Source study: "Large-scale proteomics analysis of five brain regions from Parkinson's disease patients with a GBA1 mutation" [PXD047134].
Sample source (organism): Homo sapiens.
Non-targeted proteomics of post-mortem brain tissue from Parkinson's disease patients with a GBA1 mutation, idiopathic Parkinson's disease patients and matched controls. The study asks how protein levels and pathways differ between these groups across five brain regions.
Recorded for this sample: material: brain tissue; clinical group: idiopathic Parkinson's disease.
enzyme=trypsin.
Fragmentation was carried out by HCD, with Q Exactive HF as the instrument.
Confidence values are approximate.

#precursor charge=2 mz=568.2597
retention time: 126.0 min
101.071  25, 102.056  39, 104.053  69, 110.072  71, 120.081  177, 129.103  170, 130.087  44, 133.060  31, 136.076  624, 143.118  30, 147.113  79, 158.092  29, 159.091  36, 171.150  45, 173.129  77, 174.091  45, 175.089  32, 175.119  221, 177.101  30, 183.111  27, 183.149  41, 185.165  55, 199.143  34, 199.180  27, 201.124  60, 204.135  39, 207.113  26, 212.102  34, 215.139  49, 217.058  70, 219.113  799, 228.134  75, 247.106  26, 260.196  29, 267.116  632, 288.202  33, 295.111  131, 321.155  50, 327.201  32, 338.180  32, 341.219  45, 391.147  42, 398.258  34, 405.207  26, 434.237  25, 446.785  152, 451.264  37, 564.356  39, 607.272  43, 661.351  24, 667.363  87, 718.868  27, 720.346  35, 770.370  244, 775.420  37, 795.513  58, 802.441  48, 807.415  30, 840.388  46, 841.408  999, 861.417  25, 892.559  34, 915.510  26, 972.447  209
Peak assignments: 175.12 (y1), 338.18 (y2), 451.26 (y3), 564.36 (y4), 667.36 (y5), 770.37 (y6), 841.41 (y7), 972.45 (y8), 295.11 (b2), 158.09 (y1-NH3), 321.16 (y2-NH3), 434.24 (y3-NH3), 267.12 (a2), 391.15 (internal ACCL), 104.05 (imm M), 136.08 (imm Y)
Candidate: YMACCLLYR, probability 0.99
Mods: none
Elemental formula: C50H78N12O12S3
Calculated mass: 1134.5024 Da
Bond coverage: 8 of 8
Residues the ladder does not order: none